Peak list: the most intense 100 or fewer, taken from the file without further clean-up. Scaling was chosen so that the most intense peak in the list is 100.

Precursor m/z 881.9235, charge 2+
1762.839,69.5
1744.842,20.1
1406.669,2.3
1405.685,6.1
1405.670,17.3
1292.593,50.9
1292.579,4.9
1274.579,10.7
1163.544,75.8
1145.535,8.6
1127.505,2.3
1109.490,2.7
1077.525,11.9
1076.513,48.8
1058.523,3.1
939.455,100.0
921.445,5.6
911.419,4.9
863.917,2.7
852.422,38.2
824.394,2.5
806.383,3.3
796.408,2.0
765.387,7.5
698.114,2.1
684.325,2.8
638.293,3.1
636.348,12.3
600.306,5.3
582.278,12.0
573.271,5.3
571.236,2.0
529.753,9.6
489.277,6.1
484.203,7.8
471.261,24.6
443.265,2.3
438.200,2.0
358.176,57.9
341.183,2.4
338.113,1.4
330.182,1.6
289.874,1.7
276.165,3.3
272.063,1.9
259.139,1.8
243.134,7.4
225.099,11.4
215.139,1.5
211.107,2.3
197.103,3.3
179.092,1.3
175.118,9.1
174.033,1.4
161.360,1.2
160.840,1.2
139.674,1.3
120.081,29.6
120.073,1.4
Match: LN[Ammonia-loss]FLESHSSEFNVTR
Probability: 70%
Next best: something unlisted [30%]
Observed mass: 1761.832 Da
Labelled peaks:
175.118,y1
276.165,y2
489.277,y4
636.348,y5
765.387,y6
852.422,y7
939.455,y8
1076.513,y9
1163.544,y10
582.278,y10++
1292.593,y11
1405.670,y12
211.107,b2
358.176,b3
471.261,b4
600.306,b5
824.394,b7
911.419,b8
1127.505,b10
1274.579,b11
259.139,y2-NH3
921.445,y8-H2O
529.753,y9-H2O++
1145.535,y10-H2O
573.271,y10-H2O++
638.293,y11-NH3++
806.383,b7-H2O
1109.490,b10-H2O
330.182,a3
443.265,a4
1762.839,p
197.103,int SH-CO
215.139,int LE-CO
225.099,int SH
243.134,int LE
120.081,imm F
1077.525,y9 13C
1406.669,y12 13C

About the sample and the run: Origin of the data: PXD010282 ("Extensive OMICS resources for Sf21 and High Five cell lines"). The study covers Spodoptera frugiperda and Trichoplusia ni. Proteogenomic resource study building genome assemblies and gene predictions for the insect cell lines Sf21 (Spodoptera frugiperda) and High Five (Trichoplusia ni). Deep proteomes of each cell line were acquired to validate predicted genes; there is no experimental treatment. Recorded for this sample: strain: High Five; material: cells; extract: tryptic peptides, high pH reversed-phase prefractionated; method: MaxQuant Andromeda peak list, HCD FTMS. enzyme=trypsin. Note that fragments of known charge are reported as if singly charged.